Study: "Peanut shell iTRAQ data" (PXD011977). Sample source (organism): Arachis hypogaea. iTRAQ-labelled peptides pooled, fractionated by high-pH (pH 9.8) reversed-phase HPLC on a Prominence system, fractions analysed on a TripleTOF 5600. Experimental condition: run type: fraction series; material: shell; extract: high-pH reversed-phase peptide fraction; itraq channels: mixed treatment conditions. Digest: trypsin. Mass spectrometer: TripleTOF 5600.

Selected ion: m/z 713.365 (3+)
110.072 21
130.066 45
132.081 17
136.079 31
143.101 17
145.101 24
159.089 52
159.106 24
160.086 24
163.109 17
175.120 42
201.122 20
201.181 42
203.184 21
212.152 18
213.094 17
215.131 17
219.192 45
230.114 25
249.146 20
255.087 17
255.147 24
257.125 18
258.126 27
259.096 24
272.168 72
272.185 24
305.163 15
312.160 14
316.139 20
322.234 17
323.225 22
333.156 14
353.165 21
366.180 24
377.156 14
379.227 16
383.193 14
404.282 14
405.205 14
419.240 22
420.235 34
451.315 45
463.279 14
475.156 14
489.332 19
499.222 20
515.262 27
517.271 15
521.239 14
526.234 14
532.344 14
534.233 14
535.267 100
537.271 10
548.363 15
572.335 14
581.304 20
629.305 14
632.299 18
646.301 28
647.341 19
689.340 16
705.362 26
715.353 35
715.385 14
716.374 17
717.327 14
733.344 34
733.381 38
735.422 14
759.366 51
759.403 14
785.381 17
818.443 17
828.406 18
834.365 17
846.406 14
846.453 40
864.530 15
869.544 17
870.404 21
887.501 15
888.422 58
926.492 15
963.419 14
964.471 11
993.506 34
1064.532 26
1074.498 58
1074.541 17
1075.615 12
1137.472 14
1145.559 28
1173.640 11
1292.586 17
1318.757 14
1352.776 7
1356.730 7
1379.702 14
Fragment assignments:
m/z 175.120: y1+
m/z 272.168: y2+
m/z 515.262: y4+
m/z 646.301: y5+
m/z 888.422: y7+
m/z 1074.498: y8+
m/z 1145.559: y9+
m/z 1292.586: y10+
m/z 420.235: b1+
m/z 535.267: b2+
m/z 733.381: b4+
m/z 846.453: b5+
m/z 993.506: b6+
m/z 1379.702: b9+
m/z 255.147: y2-NH3+
m/z 870.404: y7-H2O+
m/z 715.353: b4-H2O+
m/z 534.233: internal-FAWE
m/z 716.374: internal-PTIFAW
m/z 159.089: W immonium
ID: (+304.21)-DDPTIFAWELMNEPR - probable
Molecular formula: C89[13C]7H144N23[15N]O29S | Calculated monoisotopic mass: 2137.0457 Da | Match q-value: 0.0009 | Observed mass: 2137.073 Da